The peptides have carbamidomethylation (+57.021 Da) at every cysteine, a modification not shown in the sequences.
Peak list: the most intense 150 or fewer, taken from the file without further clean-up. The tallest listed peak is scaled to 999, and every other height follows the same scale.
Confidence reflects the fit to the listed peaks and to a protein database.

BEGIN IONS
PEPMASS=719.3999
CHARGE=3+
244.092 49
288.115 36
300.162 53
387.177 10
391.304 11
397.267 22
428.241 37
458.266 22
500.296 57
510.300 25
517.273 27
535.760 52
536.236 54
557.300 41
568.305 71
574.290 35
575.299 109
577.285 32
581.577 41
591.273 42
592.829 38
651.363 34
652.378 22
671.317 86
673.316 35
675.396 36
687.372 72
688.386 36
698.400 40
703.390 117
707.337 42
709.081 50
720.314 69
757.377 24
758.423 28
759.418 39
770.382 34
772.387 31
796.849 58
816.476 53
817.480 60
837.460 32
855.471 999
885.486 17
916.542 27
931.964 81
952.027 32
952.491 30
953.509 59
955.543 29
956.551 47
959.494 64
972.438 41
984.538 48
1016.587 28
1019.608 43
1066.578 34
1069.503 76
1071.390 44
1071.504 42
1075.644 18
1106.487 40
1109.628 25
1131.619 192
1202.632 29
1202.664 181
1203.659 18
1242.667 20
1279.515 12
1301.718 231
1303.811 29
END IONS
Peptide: AHPQGLVLVTDAVPALGLGN[Deamidated]GR - very likely
Molecular formula: C95H158N28O29 | Theoretical neutral mass: 2155.1750 Da | Mass error: +1.4 ppm | Bond coverage: 11 of 21 | Source protein: N-acetylglucosamine-6-phosphate deacetylase (Amdhd2, Q8JZV7) | Position in protein: 284-305 | Protein's organism: Mus musculus | Measured neutral mass: 2155.178 Da | Stretches of unproven order: A1-V7, L18-R22
Interpreted peaks: 855.471 [y9] | 1301.718 [b13] | 1131.619 [b11] | 1202.664 [b12] | 703.390 [b7] | 687.372 [y7] | 816.476 [b8] | 557.300 [b11-H2O 2+] | 592.829 [b12-H2O 2+] | 428.241 [y9 2+] | 675.396 [a7] | 574.290 [y6] | 651.363 [b13 2+] | 1016.587 [b10] | 758.423 [y8] | 517.273 [y5] | 458.266 [b9 2+] | 1203.659 [b12 iso1]

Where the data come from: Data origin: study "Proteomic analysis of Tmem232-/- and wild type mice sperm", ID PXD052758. Taxon: Mus musculus. Cleavage enzyme: trypsin. Instrument | timsTOF Pro. The peak lists were processed by MaxQuant, which moves fragments of known charge to their 1+ m/z.